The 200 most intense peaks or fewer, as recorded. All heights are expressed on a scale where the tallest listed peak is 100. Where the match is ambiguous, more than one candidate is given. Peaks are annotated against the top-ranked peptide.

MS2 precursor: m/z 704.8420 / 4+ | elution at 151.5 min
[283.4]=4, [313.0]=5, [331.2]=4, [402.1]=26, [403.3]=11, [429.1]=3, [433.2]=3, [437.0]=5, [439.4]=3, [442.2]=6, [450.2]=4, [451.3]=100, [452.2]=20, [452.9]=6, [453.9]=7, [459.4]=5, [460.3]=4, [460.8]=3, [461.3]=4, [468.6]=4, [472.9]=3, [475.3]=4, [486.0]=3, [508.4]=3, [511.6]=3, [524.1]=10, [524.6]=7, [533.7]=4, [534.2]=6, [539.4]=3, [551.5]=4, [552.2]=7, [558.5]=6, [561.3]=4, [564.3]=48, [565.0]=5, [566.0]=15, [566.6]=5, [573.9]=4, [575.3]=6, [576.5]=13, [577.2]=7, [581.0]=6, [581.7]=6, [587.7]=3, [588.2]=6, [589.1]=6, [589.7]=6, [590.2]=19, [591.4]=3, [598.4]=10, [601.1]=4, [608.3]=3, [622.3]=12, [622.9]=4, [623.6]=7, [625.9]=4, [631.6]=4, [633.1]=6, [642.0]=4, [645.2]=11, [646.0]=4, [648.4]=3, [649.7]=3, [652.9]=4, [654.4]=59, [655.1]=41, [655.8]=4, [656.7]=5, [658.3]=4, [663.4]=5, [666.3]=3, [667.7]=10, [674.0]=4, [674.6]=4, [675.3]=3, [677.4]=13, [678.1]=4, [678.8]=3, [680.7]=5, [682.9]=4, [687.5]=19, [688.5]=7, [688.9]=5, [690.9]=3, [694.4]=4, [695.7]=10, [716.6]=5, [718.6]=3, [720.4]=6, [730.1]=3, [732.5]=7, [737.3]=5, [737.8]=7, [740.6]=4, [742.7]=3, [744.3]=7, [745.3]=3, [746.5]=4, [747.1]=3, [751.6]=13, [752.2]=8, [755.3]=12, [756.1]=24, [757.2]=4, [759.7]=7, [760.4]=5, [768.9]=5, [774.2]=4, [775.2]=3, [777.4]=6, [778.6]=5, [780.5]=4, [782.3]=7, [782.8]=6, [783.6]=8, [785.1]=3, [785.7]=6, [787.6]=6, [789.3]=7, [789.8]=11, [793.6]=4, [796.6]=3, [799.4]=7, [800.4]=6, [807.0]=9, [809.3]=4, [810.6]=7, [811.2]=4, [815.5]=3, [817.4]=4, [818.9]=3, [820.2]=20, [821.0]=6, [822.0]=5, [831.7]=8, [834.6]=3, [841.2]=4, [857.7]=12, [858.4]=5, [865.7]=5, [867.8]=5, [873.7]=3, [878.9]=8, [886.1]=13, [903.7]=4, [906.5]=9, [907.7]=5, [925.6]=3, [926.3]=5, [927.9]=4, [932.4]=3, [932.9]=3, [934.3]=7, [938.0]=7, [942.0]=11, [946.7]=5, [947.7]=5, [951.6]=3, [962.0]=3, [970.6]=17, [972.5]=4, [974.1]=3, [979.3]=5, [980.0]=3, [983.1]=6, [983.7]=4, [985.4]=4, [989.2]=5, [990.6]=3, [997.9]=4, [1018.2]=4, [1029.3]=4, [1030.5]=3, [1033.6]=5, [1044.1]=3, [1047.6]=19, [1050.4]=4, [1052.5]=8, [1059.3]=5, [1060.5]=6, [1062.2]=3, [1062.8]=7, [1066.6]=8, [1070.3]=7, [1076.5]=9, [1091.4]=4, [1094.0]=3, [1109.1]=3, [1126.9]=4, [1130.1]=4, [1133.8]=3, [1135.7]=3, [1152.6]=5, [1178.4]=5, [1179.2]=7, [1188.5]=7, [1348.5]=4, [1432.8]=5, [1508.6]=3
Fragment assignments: 451.3 y1 +K(tmtpro); 564.3 y2 +I; 677.4 y3 +L; 820.2 y12(2+); 942.0 y14(2+) +LM; 402.1 b4; 588.2 b6 +GE; 774.2 b7 +W; 934.3 b8 +C(cam); 1178.4 b10 +LM; 654.4 b11(2+) +E; 645.2 b11-H2O(2+); 755.3 b13(2+) or y11(2+); 452.2 y1 isotope
Proposed peptide: (ac)-SSNAGEWC(cam)LMESDPGVFTELIK(tmtpro), 99%
Modified residues: acetylation on the N-terminus, carbamidomethylation on C8 and a TMTpro tag on K22; Monoisotopic mass: 2815.3369 Da; Explained intensity: 24%; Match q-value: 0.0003; Protein match: Ubiquitin carboxyl-terminal hydrolase isozyme L5 (Uchl5, Q9WUP7); Location: 2-23; Taxon: Mus musculus

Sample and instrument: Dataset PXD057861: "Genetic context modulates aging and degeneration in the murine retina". This sample is of Mus musculus origin. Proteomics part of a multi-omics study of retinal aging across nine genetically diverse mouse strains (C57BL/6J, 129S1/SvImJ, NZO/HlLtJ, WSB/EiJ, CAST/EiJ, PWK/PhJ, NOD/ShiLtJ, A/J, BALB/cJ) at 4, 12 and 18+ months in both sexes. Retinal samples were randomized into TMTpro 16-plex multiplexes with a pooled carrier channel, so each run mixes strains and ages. Conditions of this sample: material: retina; mixed conditions: nine mouse strains at 4, 12 and 18 months, both sexes, plus pooled carrier channel. Enzyme: trypsin. For these measurements the instrument was Orbitrap Eclipse and fragmentation was done by CID. The fragment scans are low resolution (about ±0.5 m/z).